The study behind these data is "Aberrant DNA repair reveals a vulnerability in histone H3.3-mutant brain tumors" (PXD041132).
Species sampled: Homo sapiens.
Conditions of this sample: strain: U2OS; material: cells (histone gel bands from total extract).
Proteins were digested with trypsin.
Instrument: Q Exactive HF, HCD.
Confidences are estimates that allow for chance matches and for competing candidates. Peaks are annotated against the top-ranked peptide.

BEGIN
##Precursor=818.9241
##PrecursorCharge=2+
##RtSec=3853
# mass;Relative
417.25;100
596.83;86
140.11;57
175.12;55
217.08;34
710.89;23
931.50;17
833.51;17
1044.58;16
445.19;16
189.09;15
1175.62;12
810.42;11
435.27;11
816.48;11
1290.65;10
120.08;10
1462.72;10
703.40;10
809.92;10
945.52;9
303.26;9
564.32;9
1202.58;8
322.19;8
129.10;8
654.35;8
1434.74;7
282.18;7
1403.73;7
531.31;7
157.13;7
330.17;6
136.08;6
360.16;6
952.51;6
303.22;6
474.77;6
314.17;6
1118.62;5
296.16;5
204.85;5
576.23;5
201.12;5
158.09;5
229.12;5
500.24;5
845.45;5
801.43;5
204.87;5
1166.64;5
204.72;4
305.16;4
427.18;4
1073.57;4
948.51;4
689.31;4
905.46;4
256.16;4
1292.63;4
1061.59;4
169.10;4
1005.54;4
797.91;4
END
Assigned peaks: y1 +R 175.12, y2 +F 322.19, y3 +I 435.27, y4 +E 564.32, y6 +IR 833.51, y6²⁺ 417.25, y7 +D 948.51, y7²⁺ 474.77, y8²⁺ +L 531.31, y9²⁺ +M 596.83, y10²⁺ +D 654.35, y11²⁺ +L 710.89, b2 +SE 217.08, b3 +L 330.17, b4 +D 445.19, b5 +M 576.23, b6 +L 689.31, b10 1202.58, b12 +IF 1462.72, y1-NH3 158.09, y2-NH3 305.16, y5-NH3 703.40, y6-NH3 816.48, y7-NH3 931.50, y8-NH3 1044.58, y9-NH3 1175.62, y10-NH3 1290.65, y11-NH3 1403.73, b4-H2O 427.18, a2 189.09, a12 1434.74, precursor-H2O²⁺ 809.92, precursor-NH3²⁺ 810.42, int(LD-CO) 201.12, int(LD) 229.12, int(LDM) 360.16, Imm-F 120.08
Possible peptides: {"SELDMLDIREIFR": "very strong, 99%"}
Modifications: none; Chemical formula: C71H117N19O23S; Monoisotopic mass: 1635.8290 Da; Precursor mass error: +2.8 ppm; Intensity explained: 75%; Stretches of unproven order: S1-E2, I8-R9